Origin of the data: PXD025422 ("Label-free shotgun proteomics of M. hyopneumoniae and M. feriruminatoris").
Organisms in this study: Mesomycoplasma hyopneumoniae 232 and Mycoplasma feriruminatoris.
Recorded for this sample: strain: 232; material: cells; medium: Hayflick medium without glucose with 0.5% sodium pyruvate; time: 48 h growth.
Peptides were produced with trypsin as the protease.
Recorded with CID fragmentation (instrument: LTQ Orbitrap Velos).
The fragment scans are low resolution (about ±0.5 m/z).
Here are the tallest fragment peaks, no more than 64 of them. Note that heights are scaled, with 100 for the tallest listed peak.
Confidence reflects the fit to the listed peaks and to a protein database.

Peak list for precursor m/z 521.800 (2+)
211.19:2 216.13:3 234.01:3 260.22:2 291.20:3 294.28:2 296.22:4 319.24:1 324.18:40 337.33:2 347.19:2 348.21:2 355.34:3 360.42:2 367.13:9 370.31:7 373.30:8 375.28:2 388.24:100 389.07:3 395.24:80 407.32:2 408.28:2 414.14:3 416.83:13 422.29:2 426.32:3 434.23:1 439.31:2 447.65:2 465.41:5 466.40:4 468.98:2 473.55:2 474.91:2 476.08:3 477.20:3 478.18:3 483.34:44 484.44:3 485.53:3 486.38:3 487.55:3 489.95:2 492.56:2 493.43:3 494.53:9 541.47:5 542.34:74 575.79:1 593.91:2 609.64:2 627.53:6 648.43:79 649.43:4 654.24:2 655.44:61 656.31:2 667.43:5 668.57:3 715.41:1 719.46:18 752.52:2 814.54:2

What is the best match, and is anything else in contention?
(pyro)-QVLAFIPGSK - 99%

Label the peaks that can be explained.
| m/z | ion |
|---|---|
| 216.13 | y2-H2O |
| 291.20 | y3 |
| 296.22 | a3 |
| 324.18 | b3 |
| 367.13 | a4 |
| 370.31 | y4-H2O |
| 388.24 | y4 |
| 389.07 | y4 M+1 |
| 395.24 | b4 |
| 416.83 | y8^2+ |
| 542.34 | b5 |
| 648.43 | y6 |
| 649.43 | y6 M+1 |
| 655.44 | b6 |
| 656.31 | b6 M+1 |
| 719.46 | y7 |
| 752.52 | b7 |

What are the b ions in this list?
b3, b4, b5, b6 and b7.

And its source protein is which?
Phenylalanine--tRNA ligase beta subunit (pheT, Q601U6, Mesomycoplasma hyopneumoniae), residues 88 to 97.

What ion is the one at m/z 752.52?
The ion b7 gives the peak at m/z 752.52; it corresponds to the first 7 residues (QVLAFIP), charge 1+.

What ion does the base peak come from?
Ion y4 is the peak at m/z 388.24: the last 4 residues (PGSK), charge 1+.